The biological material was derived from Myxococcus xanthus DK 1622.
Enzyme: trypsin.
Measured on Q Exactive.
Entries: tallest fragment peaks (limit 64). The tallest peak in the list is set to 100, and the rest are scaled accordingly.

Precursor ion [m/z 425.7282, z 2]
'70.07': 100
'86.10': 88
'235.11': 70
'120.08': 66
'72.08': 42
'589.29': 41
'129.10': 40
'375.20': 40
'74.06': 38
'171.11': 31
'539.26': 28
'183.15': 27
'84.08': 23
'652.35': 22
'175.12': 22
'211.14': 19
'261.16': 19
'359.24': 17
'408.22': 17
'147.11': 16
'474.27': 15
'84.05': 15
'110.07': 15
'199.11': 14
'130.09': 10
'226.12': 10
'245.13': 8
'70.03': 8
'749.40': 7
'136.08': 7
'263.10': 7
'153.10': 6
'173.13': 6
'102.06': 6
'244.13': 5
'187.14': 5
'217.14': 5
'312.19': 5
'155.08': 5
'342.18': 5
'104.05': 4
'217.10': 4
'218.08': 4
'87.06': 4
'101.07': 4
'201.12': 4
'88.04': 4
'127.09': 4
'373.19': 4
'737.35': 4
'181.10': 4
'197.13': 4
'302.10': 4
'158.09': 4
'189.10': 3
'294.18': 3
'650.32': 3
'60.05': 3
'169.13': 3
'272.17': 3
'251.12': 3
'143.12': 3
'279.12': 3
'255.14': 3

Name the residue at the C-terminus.
It is lysine (K).

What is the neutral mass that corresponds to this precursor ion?
849.442 Da, obtained as 2 × (m/z − 1.00728).

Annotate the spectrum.
y1: 147.11
y2: 261.16
y3: 408.22
y4: 539.26
y5: 652.35
y6: 749.40
y6^2: 375.20
b2: 199.11
b3: 312.19
y1-H2O: 129.10
y1-NH3: 130.09
y2-NH3: 244.13
b2-H2O: 181.10
b3-H2O: 294.18
a1: 74.06
a2: 171.11
int(PL-CO): 183.15
int(PL): 211.14
int(LM-CO): 217.14
int(LM): 245.13
int(MF-CO): 251.12
int(MF): 279.12
int(PLM): 342.18
imm(P): 70.07
imm(K-NH3): 84.08
imm(L/I): 86.10
imm(N): 87.06
imm(M): 104.05
imm(F): 120.08

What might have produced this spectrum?
TPLMFNK
Confidence in the match: near certain, 99%

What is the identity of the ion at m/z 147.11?
For m/z 147.11, the assignment is y1: the last residue (K), charge 1+.

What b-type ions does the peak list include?
b2 and b3.